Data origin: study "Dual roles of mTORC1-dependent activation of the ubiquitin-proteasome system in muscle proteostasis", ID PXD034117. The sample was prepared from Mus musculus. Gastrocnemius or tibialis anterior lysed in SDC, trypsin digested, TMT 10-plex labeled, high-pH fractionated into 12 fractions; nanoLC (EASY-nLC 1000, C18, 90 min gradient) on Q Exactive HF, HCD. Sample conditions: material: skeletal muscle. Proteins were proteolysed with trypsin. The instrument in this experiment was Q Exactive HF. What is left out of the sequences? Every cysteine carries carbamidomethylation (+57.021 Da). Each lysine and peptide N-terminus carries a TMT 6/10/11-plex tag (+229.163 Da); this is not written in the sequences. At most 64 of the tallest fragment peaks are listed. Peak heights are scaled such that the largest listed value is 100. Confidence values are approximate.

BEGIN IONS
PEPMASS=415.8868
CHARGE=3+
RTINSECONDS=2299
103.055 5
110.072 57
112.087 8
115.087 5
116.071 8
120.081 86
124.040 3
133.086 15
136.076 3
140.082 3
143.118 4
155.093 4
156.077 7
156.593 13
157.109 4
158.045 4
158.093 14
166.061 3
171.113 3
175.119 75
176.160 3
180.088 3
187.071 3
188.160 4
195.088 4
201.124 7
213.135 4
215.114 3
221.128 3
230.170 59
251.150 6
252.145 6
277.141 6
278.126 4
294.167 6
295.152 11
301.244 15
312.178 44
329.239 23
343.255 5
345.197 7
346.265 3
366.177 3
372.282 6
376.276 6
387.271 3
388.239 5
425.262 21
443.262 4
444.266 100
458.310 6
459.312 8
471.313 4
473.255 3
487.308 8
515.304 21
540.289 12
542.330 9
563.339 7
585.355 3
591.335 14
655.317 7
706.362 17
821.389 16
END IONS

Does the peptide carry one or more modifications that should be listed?
The answer is no.

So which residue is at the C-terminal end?
Arginine (R)

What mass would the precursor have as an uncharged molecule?
From (m/z − 1.00728) × 3 we get 1244.639 Da.

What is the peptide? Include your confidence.
VDFDDIHR (99%)

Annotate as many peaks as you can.
175.119 = y1, 312.178 = y2, 156.593 = y2²⁺, 425.262 = y3, 213.135 = y3²⁺, 540.289 = y4, 655.317 = y5, 329.239 = b1, 444.266 = b2, 591.335 = b3, 706.362 = b4, 821.389 = b5, 157.109 = y1-H2O, 158.093 = y1-NH3, 294.167 = y2-H2O, 295.152 = y2-NH3, 301.244 = a1, 563.339 = a3, 251.150 = IH internal, 366.177 = DIH internal, 110.072 = imm H, 112.087 = imm R-NH3, 120.081 = imm F, 230.170 = tag ion

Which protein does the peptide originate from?
Troponin T, slow skeletal muscle (Tnnt1, O88346), residues 61 to 68 (shared; other genes: 1).